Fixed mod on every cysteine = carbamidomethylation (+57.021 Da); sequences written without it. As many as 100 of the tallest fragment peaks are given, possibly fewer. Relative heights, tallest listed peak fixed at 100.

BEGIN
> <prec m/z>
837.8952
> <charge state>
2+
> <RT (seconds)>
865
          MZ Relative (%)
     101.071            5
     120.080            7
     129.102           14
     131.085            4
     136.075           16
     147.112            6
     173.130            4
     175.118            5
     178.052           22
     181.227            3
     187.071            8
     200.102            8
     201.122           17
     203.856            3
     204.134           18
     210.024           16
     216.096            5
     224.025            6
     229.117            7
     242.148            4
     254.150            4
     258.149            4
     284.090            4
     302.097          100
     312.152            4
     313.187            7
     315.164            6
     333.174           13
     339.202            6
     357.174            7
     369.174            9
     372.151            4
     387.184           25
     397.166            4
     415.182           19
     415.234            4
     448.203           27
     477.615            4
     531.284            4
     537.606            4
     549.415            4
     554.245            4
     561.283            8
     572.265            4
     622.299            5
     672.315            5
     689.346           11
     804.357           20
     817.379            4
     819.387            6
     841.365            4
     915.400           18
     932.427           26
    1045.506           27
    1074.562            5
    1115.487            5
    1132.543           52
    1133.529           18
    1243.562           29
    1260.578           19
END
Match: ADDIQSLQDQIDEGK (almost certain)
PTMs: none; Calculated mass: 1673.7744 Da; Share of listed intensity explained: 70%; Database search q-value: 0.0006; Species: Dictyostelium discoideum; Precursor neutral mass: 1673.776 Da; Order taken from the database: A1-D2
What each peak is:
101.07,imm(Q)
129.10,y1-H2O
147.11,y1
173.13,internal SL-CO
187.07,b2
201.12,internal SL
204.13,y2
216.10,internal QS
229.12,internal DI
242.15,internal IQ
284.09,b3-H2O
302.10,b3
315.16,y3-H2O
333.17,y3
357.17,internal DIQ
372.15,internal QDQ
387.18,a4
397.17,b4-H2O
415.18,b4
448.20,y4
561.28,y5
622.30,y11-NH3^2
672.32,y6-NH3
689.35,y6
804.36,y7
915.40,y8-NH3
932.43,y8
1045.51,y9
1132.54,y10
1243.56,y11-NH3

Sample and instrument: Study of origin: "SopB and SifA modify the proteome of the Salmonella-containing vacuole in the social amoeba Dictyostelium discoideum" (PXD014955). Species in the dataset: Dictyostelium discoideum and Salmonella enterica subsp. enterica serovar Typhimurium str. 14028S. Recorded for this sample: fraction: gel slice 1. For digestion, trypsin was used. Recorded with HCD fragmentation (instrument: Q Exactive).